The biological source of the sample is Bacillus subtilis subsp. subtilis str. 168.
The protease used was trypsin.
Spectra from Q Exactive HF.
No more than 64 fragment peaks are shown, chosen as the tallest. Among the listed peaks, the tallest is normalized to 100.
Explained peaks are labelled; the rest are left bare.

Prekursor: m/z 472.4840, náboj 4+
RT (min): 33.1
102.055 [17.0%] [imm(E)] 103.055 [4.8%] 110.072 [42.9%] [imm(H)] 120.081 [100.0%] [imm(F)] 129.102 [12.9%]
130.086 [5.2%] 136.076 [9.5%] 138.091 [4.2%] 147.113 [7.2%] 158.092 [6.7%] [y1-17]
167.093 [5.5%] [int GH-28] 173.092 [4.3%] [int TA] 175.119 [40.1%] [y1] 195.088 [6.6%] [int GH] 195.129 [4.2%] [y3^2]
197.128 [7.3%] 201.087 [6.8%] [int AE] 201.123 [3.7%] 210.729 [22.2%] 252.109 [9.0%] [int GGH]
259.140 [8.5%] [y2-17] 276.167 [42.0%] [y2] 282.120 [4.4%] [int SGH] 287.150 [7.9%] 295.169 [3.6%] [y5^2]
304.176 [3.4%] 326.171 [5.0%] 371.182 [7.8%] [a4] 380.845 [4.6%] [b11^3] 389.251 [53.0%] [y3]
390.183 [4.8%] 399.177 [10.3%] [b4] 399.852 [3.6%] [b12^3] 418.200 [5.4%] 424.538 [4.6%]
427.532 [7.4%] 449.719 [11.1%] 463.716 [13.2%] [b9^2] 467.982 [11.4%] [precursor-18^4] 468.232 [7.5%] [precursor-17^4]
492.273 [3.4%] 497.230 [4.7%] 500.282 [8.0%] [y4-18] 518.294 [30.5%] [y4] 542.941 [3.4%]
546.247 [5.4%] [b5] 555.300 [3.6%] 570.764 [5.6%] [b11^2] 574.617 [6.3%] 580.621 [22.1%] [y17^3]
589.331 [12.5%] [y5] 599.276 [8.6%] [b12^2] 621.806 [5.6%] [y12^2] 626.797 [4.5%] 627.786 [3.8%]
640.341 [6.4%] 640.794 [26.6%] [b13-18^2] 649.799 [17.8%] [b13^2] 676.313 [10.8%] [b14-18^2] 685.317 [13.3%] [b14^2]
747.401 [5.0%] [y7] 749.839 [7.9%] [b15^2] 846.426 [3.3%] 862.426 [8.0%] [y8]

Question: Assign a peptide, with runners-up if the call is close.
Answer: FGGHFVSGHVDGTAEITR
Confidence: 99%
Alternative assignments: none